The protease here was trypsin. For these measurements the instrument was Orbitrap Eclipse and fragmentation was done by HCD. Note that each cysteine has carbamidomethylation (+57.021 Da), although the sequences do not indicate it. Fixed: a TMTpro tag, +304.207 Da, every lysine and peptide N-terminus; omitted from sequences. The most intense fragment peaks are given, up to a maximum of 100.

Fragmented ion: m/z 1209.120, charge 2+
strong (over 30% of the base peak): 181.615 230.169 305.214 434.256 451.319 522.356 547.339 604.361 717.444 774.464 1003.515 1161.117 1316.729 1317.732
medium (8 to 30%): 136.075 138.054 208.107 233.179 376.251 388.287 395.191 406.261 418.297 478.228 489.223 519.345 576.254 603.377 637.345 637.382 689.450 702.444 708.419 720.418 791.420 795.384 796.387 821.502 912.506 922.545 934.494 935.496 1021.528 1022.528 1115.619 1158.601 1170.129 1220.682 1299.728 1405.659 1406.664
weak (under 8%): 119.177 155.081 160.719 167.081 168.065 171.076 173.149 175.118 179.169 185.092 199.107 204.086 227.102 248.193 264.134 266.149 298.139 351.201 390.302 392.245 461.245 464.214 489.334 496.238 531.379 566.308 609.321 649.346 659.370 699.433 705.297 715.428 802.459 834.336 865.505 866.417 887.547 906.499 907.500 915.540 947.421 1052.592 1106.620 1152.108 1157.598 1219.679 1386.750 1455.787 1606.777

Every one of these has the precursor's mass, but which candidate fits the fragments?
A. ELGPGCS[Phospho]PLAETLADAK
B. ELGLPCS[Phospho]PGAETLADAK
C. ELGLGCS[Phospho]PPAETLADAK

C, sequence ELGLGCS[Phospho]PPAETLADAK. A count of matched b and y ions gives 9 for A, 10 for B and 14 for C.

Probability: 99%
Labelled peaks:
266.149	int(PPA)
298.139	int(PAE)
305.214	whole tag
395.191	int(PPAE)
406.261	a1
434.256	b1
451.319	y1
496.238	int(PPAET)
519.345	a2
522.356	y2
547.339	b2
604.361	b3
609.321	int(PPAETL)
637.382	y3
689.450	a4
699.433	b4-H2O
708.419	y4
717.444	b4
774.464	b5
821.502	y5
906.499	a6
907.500	a6 M+1
922.545	y6
934.494	b6
935.496	b6 M+1
1003.515	b7-H3PO4
1219.679	y9
1316.729	y10
1317.732	y10 M+1